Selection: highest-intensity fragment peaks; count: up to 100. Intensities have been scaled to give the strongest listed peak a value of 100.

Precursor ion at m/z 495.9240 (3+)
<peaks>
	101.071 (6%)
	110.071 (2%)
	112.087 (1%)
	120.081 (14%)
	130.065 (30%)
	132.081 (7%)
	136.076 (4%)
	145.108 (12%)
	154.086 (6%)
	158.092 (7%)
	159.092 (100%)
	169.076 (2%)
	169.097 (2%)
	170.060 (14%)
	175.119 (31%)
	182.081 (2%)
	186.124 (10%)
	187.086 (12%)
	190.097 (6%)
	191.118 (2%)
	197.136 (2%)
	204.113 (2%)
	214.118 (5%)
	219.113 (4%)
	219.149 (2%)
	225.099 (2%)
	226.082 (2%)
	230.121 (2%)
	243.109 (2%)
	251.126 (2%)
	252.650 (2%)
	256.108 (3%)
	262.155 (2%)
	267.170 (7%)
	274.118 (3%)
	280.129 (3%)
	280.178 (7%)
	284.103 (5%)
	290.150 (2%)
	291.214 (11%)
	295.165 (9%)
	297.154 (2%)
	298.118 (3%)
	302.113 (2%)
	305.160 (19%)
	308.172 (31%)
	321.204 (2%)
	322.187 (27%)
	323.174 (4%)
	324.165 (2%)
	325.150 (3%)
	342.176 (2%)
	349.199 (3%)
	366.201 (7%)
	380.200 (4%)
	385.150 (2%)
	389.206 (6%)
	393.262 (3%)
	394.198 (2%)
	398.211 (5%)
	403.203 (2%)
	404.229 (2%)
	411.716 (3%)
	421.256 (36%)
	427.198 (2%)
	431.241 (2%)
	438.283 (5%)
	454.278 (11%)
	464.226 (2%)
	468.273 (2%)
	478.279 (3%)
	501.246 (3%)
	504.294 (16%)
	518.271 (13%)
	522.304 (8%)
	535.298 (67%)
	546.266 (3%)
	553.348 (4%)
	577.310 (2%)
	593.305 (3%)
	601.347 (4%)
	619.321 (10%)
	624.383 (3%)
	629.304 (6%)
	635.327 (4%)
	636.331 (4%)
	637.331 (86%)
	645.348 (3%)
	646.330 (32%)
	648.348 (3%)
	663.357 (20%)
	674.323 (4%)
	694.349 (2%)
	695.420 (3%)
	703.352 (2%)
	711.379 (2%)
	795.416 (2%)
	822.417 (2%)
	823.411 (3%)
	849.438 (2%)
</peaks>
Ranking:
1) [iTRAQ4plex]-YITDWQNVFR, probability 0.99
Modified residues: an iTRAQ 4-plex tag on the N-terminus
Elemental formula: C67[13C]3H100N17[15N]O18
Cleavages seen: 8 of 9
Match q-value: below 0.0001
Protein match: Programmed cell death protein 6 (Pdcd6, P12815)
Position in protein: 91-100
Observed mass: 1484.750 Da
Explained peaks:
imm(Q) 101.071
imm(R-NH3) 112.087
imm(F) 120.081
imm(Y) 136.076
intact tag 145.108
y1-NH3 158.092
imm(W) 159.092
y1 175.119
int(NV-CO) 186.124
int(NV) 214.118
int(QN) 243.109
int(DW-CO) 274.118
a1 280.178
int(DW) 302.113
y2-NH3 305.160
b1 308.172
y2 322.187
int(QNV) 342.176
a2 393.262
y3-NH3 404.229
b2 421.256
b3-H2O 504.294
y4-NH3 518.271
b3 522.304
y4 535.298
b4-H2O 619.321
b4 637.331
y5-NH3 646.330
y5 663.357
a5 795.416
b5 823.411
y6 849.438

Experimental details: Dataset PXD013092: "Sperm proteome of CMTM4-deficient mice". Material from Mus musculus was analysed. Experimental condition: material: sperm; itraq mix: Cmtm4 knockout and wild type. The protein sample was treated with trypsin for digestion. The spectra were recorded on Q Exactive.